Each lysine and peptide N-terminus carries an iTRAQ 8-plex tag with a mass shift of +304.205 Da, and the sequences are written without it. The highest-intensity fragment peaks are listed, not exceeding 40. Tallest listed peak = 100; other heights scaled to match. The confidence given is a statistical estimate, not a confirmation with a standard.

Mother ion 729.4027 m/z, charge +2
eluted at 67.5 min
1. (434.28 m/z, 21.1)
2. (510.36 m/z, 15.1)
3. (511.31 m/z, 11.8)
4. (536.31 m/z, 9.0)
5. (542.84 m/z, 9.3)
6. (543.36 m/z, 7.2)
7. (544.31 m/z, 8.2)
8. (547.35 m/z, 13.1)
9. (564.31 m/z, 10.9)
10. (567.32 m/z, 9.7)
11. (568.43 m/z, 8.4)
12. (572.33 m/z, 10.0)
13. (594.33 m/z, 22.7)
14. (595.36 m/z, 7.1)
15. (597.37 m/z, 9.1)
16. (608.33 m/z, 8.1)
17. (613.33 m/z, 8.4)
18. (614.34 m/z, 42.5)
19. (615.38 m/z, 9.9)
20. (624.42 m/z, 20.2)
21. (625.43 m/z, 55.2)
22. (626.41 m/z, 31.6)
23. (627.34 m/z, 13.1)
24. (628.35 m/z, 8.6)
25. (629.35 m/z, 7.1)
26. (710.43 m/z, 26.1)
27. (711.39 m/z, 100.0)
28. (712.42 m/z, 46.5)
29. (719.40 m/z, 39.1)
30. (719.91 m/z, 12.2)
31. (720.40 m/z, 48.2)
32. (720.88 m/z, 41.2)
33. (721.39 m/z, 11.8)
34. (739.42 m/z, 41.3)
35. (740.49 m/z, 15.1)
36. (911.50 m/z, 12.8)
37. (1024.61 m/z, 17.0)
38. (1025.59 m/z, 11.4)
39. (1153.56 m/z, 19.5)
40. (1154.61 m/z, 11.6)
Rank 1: ELGDHVTNLR [90%]
PTMs: only the fixed ones; Explained intensity: 30%; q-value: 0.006; Protein match: Ferritin heavy chain (FTH1, P02794); Taxon: Homo sapiens; Precursor neutral mass: 1456.791 Da; Order taken from the database: G3-D4, H5-R10
Marked peaks:
y6: 739.42
y8: 911.50
y9: 1024.61
b1: 434.28
b2: 547.35
b4: 719.40
b8-NH3: 1153.56
parent-H2O^2: 720.40
y6 iso1: 740.49
y9 iso1: 1025.59
b8-NH3 iso1: 1154.61

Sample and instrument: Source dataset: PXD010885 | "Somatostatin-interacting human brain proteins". The origin of the sample is Homo sapiens. Protease used: trypsin. Mass spectrometer: Orbitrap Fusion ETD. Fragmentation method: CID. MS2 resolution: low (0.5 m/z tolerance).